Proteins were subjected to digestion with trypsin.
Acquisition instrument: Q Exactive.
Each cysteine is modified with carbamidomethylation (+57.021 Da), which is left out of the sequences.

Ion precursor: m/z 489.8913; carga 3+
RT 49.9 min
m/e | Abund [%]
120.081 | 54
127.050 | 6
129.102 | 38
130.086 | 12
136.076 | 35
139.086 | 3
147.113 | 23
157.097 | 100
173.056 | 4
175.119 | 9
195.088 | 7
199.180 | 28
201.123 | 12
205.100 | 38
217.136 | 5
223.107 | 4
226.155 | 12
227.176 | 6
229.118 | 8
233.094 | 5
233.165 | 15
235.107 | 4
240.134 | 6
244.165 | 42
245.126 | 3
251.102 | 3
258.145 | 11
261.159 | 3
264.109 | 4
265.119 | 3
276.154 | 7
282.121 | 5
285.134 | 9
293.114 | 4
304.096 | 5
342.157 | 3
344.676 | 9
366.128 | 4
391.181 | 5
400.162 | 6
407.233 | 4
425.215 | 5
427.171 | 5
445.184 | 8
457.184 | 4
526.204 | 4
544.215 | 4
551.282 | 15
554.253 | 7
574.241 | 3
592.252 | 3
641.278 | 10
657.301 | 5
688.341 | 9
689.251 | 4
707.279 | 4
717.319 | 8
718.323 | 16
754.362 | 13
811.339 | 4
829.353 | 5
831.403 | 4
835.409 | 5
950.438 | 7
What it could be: {"TMGDIDFHGSYPK": "very strong, 99%"}
Mods: none | Theoretical neutral mass: 1466.6500 Da | Mass error: +1.4 ppm | Intensity explained: 48% | Cleavages seen: 8 of 12 | Neutral mass: 1466.652 Da
Identified fragments:
mz,ion
120.08,immonium F
129.10,y1-H2O
130.09,y1-NH3
136.08,immonium Y
147.11,y1
205.10,a2
226.16,y2-H2O
233.09,b2
244.17,y2
264.11,int. HGS-H2O
282.12,int. HGS
304.10,int. MGD
342.16,int. FHG
344.68,y6(2+)
400.16,int. DFH
407.23,y3
445.18,int. HGSY
457.18,int. DFHG
551.28,y5
688.34,y6
835.41,y7
950.44,y8